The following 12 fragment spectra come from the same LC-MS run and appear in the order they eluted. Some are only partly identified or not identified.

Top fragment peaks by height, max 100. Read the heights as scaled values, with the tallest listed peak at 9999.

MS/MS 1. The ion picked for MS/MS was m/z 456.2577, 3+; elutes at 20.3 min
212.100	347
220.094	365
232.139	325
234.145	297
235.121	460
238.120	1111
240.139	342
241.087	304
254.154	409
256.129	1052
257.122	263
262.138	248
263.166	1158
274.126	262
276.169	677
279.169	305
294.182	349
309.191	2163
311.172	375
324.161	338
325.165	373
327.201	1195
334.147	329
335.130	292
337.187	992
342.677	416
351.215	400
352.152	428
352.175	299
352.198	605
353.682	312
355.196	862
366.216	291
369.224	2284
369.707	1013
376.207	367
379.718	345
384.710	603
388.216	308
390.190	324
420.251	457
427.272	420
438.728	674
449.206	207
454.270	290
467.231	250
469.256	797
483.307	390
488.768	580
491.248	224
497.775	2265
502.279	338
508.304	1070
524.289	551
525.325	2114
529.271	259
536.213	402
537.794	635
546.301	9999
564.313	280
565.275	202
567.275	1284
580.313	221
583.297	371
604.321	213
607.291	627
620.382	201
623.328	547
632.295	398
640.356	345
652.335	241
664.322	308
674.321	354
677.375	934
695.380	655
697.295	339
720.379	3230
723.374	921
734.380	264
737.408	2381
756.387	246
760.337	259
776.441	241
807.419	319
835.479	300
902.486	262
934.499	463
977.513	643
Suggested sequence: FKPGTVPDRPPR
Chance of being right: 0.99
Precursor error: -0.3 ppm | Matched intensity: 51% | Bond coverage: 6 of 11 | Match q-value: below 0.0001
Interpreted peaks:
- int. PGT-18, 238.120
- int. PGT, 256.129
- y4^2+, 263.166
- b2, 276.169
- y3-18, 351.215
- y3-17, 352.198
- int. PGTV, 355.196
- y3, 369.224
- y9-18^2+, 488.768
- y9^2+, 497.775
- y4, 525.325
- y10^2+, 546.301
- int. PGTVPD, 567.275
- y5-17, 623.328
- y5, 640.356
- y6-17, 720.379
- y6, 737.408
- y9-17, 977.513

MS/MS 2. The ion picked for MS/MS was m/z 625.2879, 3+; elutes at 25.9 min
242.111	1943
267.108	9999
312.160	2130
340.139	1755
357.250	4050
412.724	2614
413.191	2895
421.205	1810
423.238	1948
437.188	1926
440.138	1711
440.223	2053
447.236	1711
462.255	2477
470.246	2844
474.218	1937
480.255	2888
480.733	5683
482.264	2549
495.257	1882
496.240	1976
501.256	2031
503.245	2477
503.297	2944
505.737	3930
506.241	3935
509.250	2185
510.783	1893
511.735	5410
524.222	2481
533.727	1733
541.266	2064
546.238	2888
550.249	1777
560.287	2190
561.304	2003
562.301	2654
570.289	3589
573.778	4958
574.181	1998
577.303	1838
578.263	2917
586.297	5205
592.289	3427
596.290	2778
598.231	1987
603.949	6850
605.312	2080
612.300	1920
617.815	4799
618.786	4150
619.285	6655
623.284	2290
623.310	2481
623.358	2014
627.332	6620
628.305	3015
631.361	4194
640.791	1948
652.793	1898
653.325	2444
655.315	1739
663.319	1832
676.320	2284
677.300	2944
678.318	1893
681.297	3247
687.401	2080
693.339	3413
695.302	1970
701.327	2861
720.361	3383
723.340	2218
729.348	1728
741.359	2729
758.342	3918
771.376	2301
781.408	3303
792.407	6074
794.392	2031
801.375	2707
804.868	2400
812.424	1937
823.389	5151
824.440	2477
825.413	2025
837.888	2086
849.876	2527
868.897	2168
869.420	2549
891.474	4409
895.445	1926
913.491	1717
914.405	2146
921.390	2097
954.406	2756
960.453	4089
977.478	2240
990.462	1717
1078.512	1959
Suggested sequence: HEGATVTM[Oxidation]AHFDSAIDR
Chance of being right: 0.90
Precursor error: -0.3 ppm | Matched intensity: 15% | Bond coverage: 6 of 16 | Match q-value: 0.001
Interpreted peaks:
- b2, 267.108
- y8^2+, 480.733
- y5, 561.304
- precursor-18^3+, 619.285
- y6, 676.320
- b7-18, 678.318
- y7, 823.389
- y16^2+, 868.897
- b9, 914.405
- y8, 960.453

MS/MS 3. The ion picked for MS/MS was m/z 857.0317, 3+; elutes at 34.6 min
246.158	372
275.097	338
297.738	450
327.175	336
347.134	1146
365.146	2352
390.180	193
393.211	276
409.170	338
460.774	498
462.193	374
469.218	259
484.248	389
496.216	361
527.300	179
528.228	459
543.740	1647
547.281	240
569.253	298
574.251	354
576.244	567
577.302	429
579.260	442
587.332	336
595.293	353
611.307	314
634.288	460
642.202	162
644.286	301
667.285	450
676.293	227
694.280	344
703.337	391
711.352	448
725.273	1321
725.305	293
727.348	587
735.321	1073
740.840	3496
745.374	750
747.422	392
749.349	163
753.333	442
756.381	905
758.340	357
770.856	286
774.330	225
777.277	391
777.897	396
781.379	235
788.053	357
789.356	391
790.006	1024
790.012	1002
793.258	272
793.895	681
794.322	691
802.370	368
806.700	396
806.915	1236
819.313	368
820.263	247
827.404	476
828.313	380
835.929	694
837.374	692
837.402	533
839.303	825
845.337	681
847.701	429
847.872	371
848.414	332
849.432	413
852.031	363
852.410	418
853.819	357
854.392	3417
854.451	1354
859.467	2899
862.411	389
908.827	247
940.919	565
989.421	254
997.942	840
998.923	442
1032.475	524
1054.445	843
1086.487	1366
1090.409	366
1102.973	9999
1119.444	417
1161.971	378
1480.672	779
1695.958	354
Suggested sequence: NSYPNPADDDPPEAPEDSMHGVSK
Chance of being right: 0.90
Precursor error: +0.9 ppm | Matched intensity: 40% | Bond coverage: 11 of 23 | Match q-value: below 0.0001
Interpreted peaks:
- b3-18, 347.134
- b3, 365.146
- b4, 462.193
- y5, 527.300
- y10^2+, 543.740
- b5, 576.244
- y11^2+, 579.260
- y7-18, 727.348
- y14^2+, 740.840
- y7, 745.374
- y15-18^2+, 789.356
- y22^3+, 790.006
- y9, 989.421
- y20^2+, 1054.445
- y10, 1086.487
- b20^2+, 1090.409
- y21^2+, 1102.973
- y14, 1480.672

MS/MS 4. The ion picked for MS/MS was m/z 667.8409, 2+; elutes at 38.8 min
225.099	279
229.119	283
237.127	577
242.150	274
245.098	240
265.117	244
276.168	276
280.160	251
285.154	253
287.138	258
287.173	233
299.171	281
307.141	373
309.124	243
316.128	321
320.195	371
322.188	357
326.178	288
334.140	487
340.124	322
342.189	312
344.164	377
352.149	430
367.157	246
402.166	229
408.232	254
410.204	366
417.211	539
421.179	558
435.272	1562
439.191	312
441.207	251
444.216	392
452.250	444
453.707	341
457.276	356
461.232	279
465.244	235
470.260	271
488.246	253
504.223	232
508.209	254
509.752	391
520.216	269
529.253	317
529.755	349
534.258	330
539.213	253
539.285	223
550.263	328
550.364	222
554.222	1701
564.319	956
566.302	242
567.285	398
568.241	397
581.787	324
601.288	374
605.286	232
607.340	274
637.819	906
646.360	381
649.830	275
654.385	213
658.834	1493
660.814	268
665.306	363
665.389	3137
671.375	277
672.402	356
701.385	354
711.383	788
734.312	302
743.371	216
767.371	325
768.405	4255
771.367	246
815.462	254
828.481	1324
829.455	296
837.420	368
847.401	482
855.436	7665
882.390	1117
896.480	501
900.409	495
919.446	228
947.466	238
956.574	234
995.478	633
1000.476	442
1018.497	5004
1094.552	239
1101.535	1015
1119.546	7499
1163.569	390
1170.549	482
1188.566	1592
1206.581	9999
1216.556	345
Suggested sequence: KSTYSGFELFR
Chance of being right: 0.99
Precursor error: +0.4 ppm | Matched intensity: 60% | Bond coverage: 9 of 10 | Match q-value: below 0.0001
Interpreted peaks:
- int. TY, 265.117
- b3-18, 299.171
- int. GFE-18, 316.128
- y2, 322.188
- int. GFE, 334.140
- int. STY, 352.149
- y3, 435.272
- y8^2+, 509.752
- y4, 564.319
- precursor-18^2+, 658.834
- y5, 711.383
- a7, 743.371
- y6, 768.405
- b7, 771.367
- y7-18, 837.420
- y7, 855.436
- b8, 900.409
- b9-18, 995.478
- y8, 1018.497
- y9-18, 1101.535
- y9, 1119.546
- y10-18, 1188.566
- y10, 1206.581

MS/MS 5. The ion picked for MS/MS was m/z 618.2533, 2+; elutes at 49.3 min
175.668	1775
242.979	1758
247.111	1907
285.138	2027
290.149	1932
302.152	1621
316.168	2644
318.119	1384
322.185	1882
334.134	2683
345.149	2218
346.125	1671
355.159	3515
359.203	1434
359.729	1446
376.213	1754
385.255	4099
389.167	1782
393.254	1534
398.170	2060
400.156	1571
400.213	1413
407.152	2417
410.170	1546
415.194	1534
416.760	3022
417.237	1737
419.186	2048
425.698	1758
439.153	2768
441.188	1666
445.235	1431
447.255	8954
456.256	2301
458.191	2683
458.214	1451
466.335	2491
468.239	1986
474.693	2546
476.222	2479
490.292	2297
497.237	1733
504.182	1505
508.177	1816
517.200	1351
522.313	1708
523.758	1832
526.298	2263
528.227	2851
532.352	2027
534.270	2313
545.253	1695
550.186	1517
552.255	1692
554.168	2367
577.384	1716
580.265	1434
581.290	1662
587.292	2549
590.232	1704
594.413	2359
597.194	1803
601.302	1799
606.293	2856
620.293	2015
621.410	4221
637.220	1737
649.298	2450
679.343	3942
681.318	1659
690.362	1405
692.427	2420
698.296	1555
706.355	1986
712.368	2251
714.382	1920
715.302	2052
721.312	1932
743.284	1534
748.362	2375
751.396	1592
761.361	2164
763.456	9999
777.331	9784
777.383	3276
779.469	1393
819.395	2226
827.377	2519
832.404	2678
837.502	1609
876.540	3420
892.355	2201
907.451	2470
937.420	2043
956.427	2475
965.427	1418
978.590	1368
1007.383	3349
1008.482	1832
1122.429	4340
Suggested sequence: IDDDWDWDR
Chance of being right: 0.90
Precursor error: +2.4 ppm | Matched intensity: 12% | Bond coverage: 6 of 8 | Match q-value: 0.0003
Interpreted peaks:
- y2, 290.149
- y5^2+, 389.167
- y3-18, 458.214
- y3, 476.222
- y5, 777.331
- y6, 892.355
- y7, 1007.383
- y8, 1122.429

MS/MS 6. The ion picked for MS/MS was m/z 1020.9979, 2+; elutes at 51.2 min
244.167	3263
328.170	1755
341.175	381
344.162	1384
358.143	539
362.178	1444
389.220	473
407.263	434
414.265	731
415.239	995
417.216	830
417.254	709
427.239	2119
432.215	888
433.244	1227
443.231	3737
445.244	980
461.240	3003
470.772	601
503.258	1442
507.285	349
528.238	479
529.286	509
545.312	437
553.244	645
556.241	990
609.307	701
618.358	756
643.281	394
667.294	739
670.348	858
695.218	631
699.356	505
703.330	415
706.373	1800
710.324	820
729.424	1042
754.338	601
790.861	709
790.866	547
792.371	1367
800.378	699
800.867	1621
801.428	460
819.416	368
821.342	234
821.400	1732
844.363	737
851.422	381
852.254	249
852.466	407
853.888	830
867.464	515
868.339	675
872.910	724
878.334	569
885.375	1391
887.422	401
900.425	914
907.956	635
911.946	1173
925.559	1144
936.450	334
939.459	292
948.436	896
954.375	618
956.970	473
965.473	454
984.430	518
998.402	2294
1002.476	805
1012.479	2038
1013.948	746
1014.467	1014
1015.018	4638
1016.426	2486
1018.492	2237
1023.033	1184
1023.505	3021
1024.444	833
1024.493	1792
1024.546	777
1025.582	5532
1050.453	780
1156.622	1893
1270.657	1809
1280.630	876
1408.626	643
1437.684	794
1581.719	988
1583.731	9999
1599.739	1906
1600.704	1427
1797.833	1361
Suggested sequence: FASSYSQNMPVNVAMGIPK
Chance of being right: 0.99
Precursor error: +0.2 ppm | Matched intensity: 22% | Bond coverage: 7 of 18 | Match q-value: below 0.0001
Interpreted peaks:
- y2, 244.167
- int. MPV, 328.170
- y5, 545.312
- b5, 556.241
- b8, 885.375
- y17^2+, 911.946
- b9-18, 998.402
- precursor-17^2+, 1012.479
- y10, 1025.582
- y11, 1156.622
- y12, 1270.657
- b13-17, 1408.626
- b17, 1797.833

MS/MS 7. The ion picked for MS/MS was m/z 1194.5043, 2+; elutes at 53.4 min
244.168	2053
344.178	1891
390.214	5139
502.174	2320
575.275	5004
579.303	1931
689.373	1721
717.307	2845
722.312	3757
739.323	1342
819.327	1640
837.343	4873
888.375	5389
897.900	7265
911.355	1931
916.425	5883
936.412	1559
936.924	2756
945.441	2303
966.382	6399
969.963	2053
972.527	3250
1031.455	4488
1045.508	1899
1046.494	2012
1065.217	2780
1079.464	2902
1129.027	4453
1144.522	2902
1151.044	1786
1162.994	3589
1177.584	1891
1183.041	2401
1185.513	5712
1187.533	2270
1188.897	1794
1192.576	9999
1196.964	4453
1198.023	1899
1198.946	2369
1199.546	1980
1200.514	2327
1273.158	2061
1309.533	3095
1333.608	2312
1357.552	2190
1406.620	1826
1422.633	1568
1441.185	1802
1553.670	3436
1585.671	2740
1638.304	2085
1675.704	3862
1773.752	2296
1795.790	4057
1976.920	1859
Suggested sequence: SFASAEEEDLADSVSEC[Carbamidomethyl]VEGEK
Chance of being right: 0.60
Close rivals: anything else (0.40)
Interpreted peaks:
- b7, 722.312
- b9, 966.382
- b10, 1079.464
- precursor-18^2+, 1185.513
- y12, 1309.533
- y13, 1422.633
- y16, 1795.790

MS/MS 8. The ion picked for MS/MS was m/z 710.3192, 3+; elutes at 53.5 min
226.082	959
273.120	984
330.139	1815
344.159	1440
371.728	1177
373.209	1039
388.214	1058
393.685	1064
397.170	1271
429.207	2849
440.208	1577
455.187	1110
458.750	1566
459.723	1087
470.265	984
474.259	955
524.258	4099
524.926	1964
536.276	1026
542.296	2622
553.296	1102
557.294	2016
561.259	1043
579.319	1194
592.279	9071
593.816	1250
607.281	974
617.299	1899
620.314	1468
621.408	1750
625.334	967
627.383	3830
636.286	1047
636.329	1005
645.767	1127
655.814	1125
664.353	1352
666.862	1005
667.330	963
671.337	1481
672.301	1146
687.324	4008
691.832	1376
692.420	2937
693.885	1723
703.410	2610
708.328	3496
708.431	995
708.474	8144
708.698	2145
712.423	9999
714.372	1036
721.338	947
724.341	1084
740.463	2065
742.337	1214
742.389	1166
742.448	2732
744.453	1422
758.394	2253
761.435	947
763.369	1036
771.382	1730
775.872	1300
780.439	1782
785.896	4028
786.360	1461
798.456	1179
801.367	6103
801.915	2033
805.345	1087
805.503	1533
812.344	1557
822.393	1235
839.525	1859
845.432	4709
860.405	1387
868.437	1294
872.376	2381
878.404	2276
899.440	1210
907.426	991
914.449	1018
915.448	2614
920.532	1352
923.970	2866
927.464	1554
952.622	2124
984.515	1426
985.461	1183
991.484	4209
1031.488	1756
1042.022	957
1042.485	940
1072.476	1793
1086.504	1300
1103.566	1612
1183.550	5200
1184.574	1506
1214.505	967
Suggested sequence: NSQVLEDC[Carbamidomethyl]PGDLNYWYR
Chance of being right: 0.99
Precursor error: +1.8 ppm | Matched intensity: 21% | Bond coverage: 11 of 16 | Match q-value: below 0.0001
Interpreted peaks:
- b3, 330.139
- b4, 429.207
- y3, 524.258
- b5, 542.296
- y9^2+, 592.279
- b6, 671.337
- y10^2+, 672.301
- y4, 687.324
- b7, 786.360
- y5, 801.367
- y6, 914.449
- y8, 1086.504
- y9, 1183.550

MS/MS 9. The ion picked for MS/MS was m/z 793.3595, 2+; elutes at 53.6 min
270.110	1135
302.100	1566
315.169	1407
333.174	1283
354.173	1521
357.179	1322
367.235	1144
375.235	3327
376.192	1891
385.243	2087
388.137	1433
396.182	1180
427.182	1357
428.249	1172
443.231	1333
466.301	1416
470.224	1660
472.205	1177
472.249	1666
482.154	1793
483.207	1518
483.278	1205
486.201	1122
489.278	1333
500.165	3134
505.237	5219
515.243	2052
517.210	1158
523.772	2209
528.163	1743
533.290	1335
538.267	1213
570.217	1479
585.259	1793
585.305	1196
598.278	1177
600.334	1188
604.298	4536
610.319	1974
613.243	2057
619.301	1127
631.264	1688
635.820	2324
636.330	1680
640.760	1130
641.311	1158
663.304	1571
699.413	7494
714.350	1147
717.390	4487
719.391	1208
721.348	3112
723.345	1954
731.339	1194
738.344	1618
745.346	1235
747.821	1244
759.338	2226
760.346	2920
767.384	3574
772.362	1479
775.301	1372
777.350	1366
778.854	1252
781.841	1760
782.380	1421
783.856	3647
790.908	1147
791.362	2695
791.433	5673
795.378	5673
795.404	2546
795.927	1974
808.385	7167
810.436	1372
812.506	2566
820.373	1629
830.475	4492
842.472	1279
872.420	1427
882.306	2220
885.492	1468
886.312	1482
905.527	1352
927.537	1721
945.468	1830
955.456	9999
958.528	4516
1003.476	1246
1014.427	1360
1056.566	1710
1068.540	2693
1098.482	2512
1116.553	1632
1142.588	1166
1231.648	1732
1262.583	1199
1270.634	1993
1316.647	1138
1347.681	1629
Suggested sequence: ESADDLFSGMTVGEK
Chance of being right: 0.90
Precursor error: +4.2 ppm | Matched intensity: 19% | Bond coverage: 6 of 14 | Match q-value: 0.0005
Interpreted peaks:
- b3-18, 270.110
- y3-18, 315.169
- y3, 333.174
- y8-17^2+, 396.182
- b5-18, 500.165
- y5, 533.290
- b6-18, 613.243
- b6, 631.264
- y7, 721.348
- y8-17, 791.362
- y8, 808.385
- y9, 955.456
- y10, 1068.540

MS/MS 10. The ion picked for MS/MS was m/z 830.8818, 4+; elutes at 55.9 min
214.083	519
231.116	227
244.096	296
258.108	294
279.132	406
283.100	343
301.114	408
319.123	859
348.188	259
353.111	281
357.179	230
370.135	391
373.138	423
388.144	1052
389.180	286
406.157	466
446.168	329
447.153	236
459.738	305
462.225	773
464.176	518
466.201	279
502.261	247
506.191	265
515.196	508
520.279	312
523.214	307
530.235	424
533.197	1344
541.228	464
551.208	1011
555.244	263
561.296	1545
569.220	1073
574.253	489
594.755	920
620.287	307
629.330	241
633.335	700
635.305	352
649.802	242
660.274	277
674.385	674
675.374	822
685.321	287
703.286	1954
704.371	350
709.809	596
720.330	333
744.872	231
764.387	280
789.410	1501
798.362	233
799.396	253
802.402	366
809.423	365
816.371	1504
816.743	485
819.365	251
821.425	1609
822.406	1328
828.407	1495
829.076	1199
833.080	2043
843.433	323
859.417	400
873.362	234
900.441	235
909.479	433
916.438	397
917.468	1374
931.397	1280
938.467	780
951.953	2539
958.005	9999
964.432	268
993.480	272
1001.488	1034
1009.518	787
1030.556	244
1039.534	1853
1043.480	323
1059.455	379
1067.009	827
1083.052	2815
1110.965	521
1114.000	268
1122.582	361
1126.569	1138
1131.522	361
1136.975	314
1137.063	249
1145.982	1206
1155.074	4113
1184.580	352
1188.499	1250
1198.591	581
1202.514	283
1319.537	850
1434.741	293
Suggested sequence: HGMTFELDQEMVANDEDKEALQDIVNNSK
Chance of being right: 0.99
Precursor error: +0.2 ppm | Matched intensity: 32% | Bond coverage: 16 of 28 | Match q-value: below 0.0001
Interpreted peaks:
- int. AND, 301.114
- y3, 348.188
- int. LDQ, 357.179
- int. DQE, 373.138
- y4, 462.225
- b8^2+, 466.201
- b9^2+, 530.235
- y5, 561.296
- b10^2+, 594.755
- b11^2+, 660.274
- y6, 674.385
- b6, 703.286
- b12^2+, 709.809
- y7, 789.410
- b7-18, 798.362
- b7, 816.371
- y15^2+, 859.417
- y8-17, 900.441
- y16^2+, 916.438
- y8, 917.468
- b8, 931.397
- y17^2+, 951.953
- y18^2+, 1001.488
- y9, 1030.556
- b9, 1059.455
- y19^2+, 1067.009
- y20^2+, 1131.522
- b20-18^2+, 1136.975
- b20^2+, 1145.982
- b10, 1188.499
- b21^2+, 1202.514
- b11, 1319.537

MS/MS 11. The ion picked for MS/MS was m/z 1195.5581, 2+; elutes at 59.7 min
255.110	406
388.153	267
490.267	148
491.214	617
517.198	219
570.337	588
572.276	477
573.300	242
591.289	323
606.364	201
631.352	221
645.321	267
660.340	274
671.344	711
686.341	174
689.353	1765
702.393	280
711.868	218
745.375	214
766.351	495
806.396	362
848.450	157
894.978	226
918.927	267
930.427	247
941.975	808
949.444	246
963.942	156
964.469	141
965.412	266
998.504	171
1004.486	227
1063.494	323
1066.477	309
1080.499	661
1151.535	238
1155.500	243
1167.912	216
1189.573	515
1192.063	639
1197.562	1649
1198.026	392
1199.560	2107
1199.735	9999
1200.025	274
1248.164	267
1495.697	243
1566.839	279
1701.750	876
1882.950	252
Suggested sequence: EM[Oxidation]TIVVPDSSNIYSAFGEAESK
Chance of being right: 0.60
Close rivals: anything else (0.40)
Interpreted peaks:
- b4, 491.214
- b5-18, 572.276
- b6-18, 671.344
- b6, 689.353
- y16, 1701.750

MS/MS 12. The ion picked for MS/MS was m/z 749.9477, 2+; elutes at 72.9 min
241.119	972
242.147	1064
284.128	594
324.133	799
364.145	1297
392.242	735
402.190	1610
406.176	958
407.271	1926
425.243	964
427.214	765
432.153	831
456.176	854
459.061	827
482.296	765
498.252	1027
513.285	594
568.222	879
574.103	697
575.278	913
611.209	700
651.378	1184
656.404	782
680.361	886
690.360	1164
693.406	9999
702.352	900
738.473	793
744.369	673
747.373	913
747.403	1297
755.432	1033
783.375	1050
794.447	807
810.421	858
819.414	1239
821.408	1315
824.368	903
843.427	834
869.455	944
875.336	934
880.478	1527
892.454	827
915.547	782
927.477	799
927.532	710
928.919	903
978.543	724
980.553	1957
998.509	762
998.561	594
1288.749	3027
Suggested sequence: LPPVIVSLYEALGK
Chance of being right: 0.90
Precursor error: +0.1 ppm | Matched intensity: 25% | Bond coverage: 4 of 13 | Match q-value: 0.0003
Interpreted peaks:
- y6, 680.361
- y13^2+, 693.406
- y8, 880.478
- y12, 1288.749

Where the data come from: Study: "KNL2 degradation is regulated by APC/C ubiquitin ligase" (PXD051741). Organism of origin: Arabidopsis thaliana. Recorded for this sample: extract: IgG bead affinity purification, in-gel tryptic digest. Enzyme: trypsin. Tandem mass spectra were obtained on maXis.